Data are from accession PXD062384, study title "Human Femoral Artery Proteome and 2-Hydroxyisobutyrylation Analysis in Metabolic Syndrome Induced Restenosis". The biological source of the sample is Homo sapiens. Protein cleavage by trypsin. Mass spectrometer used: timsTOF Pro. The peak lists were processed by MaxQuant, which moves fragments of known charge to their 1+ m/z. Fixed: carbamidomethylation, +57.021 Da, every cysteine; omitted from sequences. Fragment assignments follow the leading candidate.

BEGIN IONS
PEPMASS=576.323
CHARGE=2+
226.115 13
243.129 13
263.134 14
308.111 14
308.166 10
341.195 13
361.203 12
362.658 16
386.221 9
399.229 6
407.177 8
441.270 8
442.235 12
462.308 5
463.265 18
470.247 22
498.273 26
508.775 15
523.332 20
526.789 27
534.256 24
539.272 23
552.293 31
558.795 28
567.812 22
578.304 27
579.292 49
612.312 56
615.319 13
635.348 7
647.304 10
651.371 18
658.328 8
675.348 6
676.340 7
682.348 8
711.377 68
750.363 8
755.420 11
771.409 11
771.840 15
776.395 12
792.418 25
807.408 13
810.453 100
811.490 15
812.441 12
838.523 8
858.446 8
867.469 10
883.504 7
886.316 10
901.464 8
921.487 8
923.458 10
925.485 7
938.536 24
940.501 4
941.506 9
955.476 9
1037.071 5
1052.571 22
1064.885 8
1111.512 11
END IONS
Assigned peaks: 361.20 (y3); 441.27 (b4); 470.25 (y8++); 526.79 (y9++); 567.81 (prec-NH3++); 612.31 (y5); 711.38 (y6); 810.45 (y7); 921.49 (y8-H2O); 1052.57 (y9)
Best match: VLEVVNHVDK
Confidence: 99%
Alternatives: -
Intensity explained: 32% | Bonds covered: 6 of 9 | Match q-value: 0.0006 | Source protein: Disintegrin and metalloproteinase domain-containing protein 8 (ADAM8, P78325) | Precursor neutral mass: 1150.631 Da | Order not fixed by the main ion series: N6-H7, V8-K10